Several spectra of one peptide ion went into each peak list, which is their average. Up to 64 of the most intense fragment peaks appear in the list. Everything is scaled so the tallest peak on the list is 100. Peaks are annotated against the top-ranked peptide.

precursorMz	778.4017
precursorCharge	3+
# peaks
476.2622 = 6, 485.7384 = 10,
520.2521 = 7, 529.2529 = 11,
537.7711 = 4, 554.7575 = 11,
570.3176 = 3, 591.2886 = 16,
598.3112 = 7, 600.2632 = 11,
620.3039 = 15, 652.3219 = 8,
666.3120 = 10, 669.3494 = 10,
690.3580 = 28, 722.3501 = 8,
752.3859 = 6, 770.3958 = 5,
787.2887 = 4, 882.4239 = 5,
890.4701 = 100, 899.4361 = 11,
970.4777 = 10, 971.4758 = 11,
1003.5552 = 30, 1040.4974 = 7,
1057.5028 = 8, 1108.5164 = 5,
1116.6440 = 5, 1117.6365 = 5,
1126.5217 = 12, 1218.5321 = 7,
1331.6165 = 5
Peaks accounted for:
y4	476.2622
y5	591.2886
y6	690.3580
y8	890.4701
y9	1003.5552
y10	1116.6440
b6	598.3112
b7	669.3494
b8	770.3958
b9	899.4361
b10	970.4777
b11	1057.5028
b7-NH3	652.3219
b8-H2O	752.3859
a6	570.3176
b10 iso1	971.4758
y10 iso1	1117.6365
Candidate peptides: {"IN[Deamidated]AINAATEASC[Carbamidomethyl]LILSVDETVK": "55%", "INAIN[Deamidated]AATEASC[Carbamidomethyl]LILSVDETVK": "40%"}
The doubt is over which residue is modified.

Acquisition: The sample was sourced from Zea mays. The data were collected using CID fragmentation.